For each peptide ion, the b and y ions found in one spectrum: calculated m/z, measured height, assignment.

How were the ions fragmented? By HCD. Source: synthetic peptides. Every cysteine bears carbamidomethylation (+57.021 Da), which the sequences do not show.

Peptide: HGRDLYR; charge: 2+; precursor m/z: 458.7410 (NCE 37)
#1 175.119 : 1.00 <y1+>
#2 195.088 : 0.23 <b2+>
#3 233.611 : 0.13 <b4++>
#4 290.154 : 0.09 <b5++>
#5 338.182 : 0.04 <y2+>
#6 351.189 : 0.04 <b3+>
#7 371.685 : 0.04 <b6++>
#8 390.212 : 0.12 <y6++>
#9 451.266 : 0.54 <y3+>
#10 466.216 : 0.36 <b4+>
#11 566.293 : 0.22 <y4+>
#12 579.300 : 0.09 <b5+>
#13 742.363 : 0.18 <b6+>
#14 779.416 : 0.03 <y6+>

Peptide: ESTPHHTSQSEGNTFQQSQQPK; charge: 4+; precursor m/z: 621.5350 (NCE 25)
#1 244.166 : 0.21 <y2+>
#2 358.190 : 0.04 <y6++>
#3 422.220 : 0.10 <y7++>
#4 495.754 : 0.04 <y8++>
#5 498.547 : 0.11 <b14+++>
#6 587.315 : 0.35 <y5+>
#7 639.771 : 0.04 <b12++>
#8 696.792 : 0.33 <b13++>
#9 715.373 : 0.57 <y6+>
#10 747.316 : 1.00 <b14++>
#11 747.325 : 1.00 <b20+++>
#12 820.850 : 0.12 <b15++>
#13 843.432 : 0.59 <y7+>
#14 884.880 : 0.05 <b16++>

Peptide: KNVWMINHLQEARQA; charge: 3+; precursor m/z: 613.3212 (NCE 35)
#1 218.114 : 0.04 <y2+>
#2 243.145 : 0.18 <b2+>
#3 330.170 : 0.01 <b5++>
#4 342.214 : 0.18 <b3+>
#5 374.215 : 0.11 <y3+>
#6 408.222 : 0.02 <y7++>
#7 445.252 : 0.47 <y4+>
#8 476.752 : 0.28 <y8++>
#9 512.263 : 0.23 <b8++>
#10 528.293 : 0.06 <b4+>
#11 533.773 : 0.20 <y9++>
#12 568.805 : 0.04 <b9++>
#13 574.294 : 0.38 <y5+>
#14 590.315 : 0.22 <y10++>
#15 632.835 : 0.02 <b10++>
#16 655.835 : 0.32 <y11++>
#17 659.333 : 0.09 <b5+>
#18 697.356 : 0.02 <b11++>
#19 702.353 : 1.00 <y6+>
#20 748.875 : 0.45 <y12++>
#21 772.417 : 0.06 <b6+>
#22 798.409 : 0.18 <y13++>
#23 815.437 : 0.60 <y7+>
#24 855.431 : 0.30 <y14++>
#25 886.460 : 0.13 <b7+>
#26 952.496 : 0.22 <y8+>
#27 1023.519 : 0.05 <b8+>
#28 1066.539 : 0.24 <y9+>
#29 1179.623 : 0.11 <y10+>
#30 1310.663 : 0.06 <y11+>

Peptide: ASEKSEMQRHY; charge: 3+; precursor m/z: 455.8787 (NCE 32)
#1 159.076 : 0.21 <b2+>
#2 182.081 : 0.29 <y1+>
#3 238.124 : 0.02 <y3++>
#4 319.140 : 0.22 <y2+>
#5 367.674 : 0.12 <y5++>
#6 416.214 : 0.05 <b4+>
#7 432.195 : 0.54 <y6++>
#8 475.241 : 0.24 <y3+>
#9 475.711 : 0.42 <y7++>
#10 524.248 : 0.09 <b9++>
#11 539.759 : 0.80 <y8++>
#12 592.777 : 0.11 <b10++>
#13 603.300 : 0.46 <y4+>
#14 604.280 : 0.54 <y9++>
#15 632.289 : 0.18 <b6+>
#16 647.796 : 0.66 <y10++>
#17 734.340 : 0.45 <y5+>
#18 863.383 : 0.28 <y6+>
#19 950.415 : 1.00 <y7+>
#20 1078.510 : 0.09 <y8+>

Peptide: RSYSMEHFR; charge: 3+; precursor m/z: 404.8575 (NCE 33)
#1 175.119 : 0.86 <y1+>
#2 230.127 : 0.56 <y3++>
#3 244.140 : 0.17 <b2+>
#4 322.187 : 0.86 <y2+>
#5 360.168 : 0.03 <y5++>
#6 403.684 : 0.03 <y6++>
#7 407.204 : 0.42 <b3+>
#8 446.193 : 0.04 <b7++>
#9 459.246 : 0.95 <y3+>
#10 494.236 : 1.00 <b4+>
#11 588.289 : 0.54 <y4+>
#12 625.276 : 0.35 <b5+>
#13 719.329 : 0.14 <y5+>
#14 754.319 : 0.28 <b6+>
#15 806.361 : 0.06 <y6+>